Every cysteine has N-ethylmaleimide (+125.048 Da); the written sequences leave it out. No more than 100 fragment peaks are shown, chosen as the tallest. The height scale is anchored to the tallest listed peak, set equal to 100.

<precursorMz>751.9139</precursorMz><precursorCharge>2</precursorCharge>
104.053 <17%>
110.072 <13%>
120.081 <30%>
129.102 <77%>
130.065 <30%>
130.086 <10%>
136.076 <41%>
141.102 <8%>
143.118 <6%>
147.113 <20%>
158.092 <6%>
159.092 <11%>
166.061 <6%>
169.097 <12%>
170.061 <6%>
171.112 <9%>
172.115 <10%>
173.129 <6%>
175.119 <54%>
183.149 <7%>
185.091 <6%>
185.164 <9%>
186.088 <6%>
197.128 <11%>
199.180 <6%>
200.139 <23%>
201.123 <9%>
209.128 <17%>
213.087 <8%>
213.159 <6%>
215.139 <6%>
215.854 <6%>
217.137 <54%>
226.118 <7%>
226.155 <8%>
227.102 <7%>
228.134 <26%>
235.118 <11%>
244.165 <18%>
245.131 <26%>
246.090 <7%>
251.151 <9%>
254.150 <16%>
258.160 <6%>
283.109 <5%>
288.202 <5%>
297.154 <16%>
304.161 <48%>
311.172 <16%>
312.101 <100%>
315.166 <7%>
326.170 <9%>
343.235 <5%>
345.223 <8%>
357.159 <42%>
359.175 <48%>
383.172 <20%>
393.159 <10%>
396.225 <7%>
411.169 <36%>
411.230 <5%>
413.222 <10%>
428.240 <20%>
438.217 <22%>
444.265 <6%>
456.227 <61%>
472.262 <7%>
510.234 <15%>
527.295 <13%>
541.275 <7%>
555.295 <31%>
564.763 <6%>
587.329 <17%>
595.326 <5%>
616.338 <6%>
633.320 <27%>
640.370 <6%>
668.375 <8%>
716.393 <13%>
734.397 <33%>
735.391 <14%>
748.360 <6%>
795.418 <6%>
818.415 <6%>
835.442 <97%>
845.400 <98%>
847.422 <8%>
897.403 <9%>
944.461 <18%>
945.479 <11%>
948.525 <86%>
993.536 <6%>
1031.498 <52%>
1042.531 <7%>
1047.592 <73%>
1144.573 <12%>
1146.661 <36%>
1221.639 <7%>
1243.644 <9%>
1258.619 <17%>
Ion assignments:
m/z 120.081: imm. F
m/z 158.092: y1-NH3
m/z 175.119: y1
m/z 288.202: y2
m/z 345.223: y3
m/z 357.159: b2
m/z 438.217: b3-H2O
m/z 456.227: b3
m/z 555.295: b4
m/z 587.329: y5
m/z 668.375: b5
m/z 734.397: y6
m/z 818.415: y7-NH3
m/z 835.442: y7
m/z 948.525: y8
m/z 1047.592: y9
m/z 1146.661: y10
Proposed sequence: CKVVITFNQGLR, probability 99%
PTMs: only the fixed ones | Elemental formula: C67H111N19O18S | Monoisotopic mass: 1501.8075 Da | Mass error: +3.8 ppm | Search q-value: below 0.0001 | Protein: Acetyl-coenzyme A synthetase (Acss1, D3ZZN3) | Location: 206-217 | Organism: Rattus norvegicus | Measured neutral mass: 1501.813 Da

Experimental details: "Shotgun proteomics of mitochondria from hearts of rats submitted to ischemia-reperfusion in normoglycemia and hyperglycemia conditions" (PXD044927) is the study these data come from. Sample: Rattus norvegicus. Experimental condition: material: cardiac mitochondria; treatment: ex vivo ischemia-reperfusion; medium: hyperglycemic Krebs-Henseleit buffer. The protease used was trypsin. Recorded on Q Exactive HF.